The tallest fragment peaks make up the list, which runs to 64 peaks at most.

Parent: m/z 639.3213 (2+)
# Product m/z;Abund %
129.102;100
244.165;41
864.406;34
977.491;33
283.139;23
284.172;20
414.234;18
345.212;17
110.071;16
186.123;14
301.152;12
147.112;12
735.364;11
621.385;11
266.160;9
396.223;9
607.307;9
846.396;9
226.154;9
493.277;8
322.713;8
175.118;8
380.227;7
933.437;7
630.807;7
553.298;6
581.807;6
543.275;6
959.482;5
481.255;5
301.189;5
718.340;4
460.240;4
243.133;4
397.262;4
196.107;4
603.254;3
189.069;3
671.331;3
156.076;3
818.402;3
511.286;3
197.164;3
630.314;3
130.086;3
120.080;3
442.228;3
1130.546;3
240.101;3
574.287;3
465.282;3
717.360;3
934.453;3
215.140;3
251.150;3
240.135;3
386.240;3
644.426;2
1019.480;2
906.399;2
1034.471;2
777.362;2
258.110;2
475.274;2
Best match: DGKIEQFDTPK
Confidence in the match: almost certain, 99%
PTMs: none
Chemical formula: C56H88N14O20
Monoisotopic mass: 1276.6299 Da
Precursor error: -1.5 ppm
Measured neutral mass: 1276.628 Da
Peak identities: 147.112: y1, 244.165: y2, 345.212: y3, 460.240: y4, 607.307: y5, 735.364: y6, 864.406: y7, 977.491: y8, 553.298: y9(2+), 581.807: y10(2+), 301.152: b3, 414.234: b4, 543.275: b5, 671.331: b6, 818.402: b7, 933.437: b8, 1034.471: b9, 129.102: y1-18, 130.086: y1-17, 226.154: y2-18, 442.228: y4-18, 717.360: y6-18, 718.340: y6-17, 846.396: y7-18, 959.482: y8-18, 283.139: b3-18, 396.223: b4-18, 386.240: a4, 630.314: precursor-18(2+), 630.807: precursor-17(2+), 186.123: int. GK, 215.140: int. IE-28, 243.133: int. IE, 258.110: int. EQ, 120.080: imm(F)

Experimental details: Enzyme: trypsin. These are HCD spectra acquired on Orbitrap Exploris 480.